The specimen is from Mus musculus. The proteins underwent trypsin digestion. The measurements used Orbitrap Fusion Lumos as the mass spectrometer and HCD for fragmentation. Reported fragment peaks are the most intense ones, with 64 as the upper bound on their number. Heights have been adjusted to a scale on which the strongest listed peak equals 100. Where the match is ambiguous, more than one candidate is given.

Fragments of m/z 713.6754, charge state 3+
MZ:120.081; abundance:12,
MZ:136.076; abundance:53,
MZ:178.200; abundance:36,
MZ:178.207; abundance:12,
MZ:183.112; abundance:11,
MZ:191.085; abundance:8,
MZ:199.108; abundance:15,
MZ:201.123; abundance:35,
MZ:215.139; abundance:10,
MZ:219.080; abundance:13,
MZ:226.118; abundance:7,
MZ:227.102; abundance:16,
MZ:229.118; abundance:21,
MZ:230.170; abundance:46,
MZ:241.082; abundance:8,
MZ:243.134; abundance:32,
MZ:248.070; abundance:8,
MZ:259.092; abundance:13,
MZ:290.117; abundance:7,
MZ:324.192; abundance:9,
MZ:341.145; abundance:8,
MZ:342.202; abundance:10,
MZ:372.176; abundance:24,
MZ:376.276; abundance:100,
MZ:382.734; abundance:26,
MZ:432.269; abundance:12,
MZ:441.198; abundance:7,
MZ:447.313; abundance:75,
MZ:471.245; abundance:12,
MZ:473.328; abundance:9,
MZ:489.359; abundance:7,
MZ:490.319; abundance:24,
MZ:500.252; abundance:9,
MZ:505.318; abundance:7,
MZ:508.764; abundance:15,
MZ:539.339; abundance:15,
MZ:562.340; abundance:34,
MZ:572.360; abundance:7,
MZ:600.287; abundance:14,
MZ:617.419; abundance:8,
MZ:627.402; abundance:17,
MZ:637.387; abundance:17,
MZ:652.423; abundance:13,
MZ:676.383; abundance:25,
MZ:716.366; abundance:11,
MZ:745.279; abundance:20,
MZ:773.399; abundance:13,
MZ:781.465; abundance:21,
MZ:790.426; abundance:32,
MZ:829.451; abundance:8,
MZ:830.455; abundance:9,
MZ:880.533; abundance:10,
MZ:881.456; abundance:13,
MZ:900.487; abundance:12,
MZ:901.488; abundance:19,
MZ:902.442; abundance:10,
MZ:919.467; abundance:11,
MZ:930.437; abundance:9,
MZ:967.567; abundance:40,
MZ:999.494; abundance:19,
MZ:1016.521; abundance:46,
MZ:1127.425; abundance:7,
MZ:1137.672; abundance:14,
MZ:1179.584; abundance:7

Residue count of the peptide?
The peptide is 16 residues long.

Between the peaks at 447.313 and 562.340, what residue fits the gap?
Spacing 115.027 -> aspartate (D), residue mass 115.027.

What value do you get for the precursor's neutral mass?
The m/z less the proton mass (1.00728), all multiplied by 3, is 2138.004 Da.

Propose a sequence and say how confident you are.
{"EVLEEISC[+57.0215]YPENNDAK[+229.1629]": "high, 99%"}

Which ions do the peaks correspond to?
376.28 y1; 447.31 y2; 136.08 imm(Y); 1016.52 y7; 230.17 intact tag; 201.12 a2; 562.34 y3; 243.13 internal LE; 790.43 y5; 676.38 y4; 372.18 internal LEE; 229.12 b2; 999.49 y7-NH3; 227.10 internal PE; 508.76 y7 2+; 199.11 internal PE-CO; 600.29 b5; 773.40 y5-NH3; 259.09 internal EE; 471.25 b4; 919.47 y6; 902.44 y6-NH3; 342.20 b3; 215.14 internal LE-CO; 324.19 b3-H2O; 500.25 y7-NH3 2+; 248.07 internal SC[+57.0215]; 341.15 internal PEN; 241.08 internal EE-H2O; 1179.58 y8

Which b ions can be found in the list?
b2, b3, b4 and b5.

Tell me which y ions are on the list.
y1, y2, y3, y4, y5, y6, y7 and y8.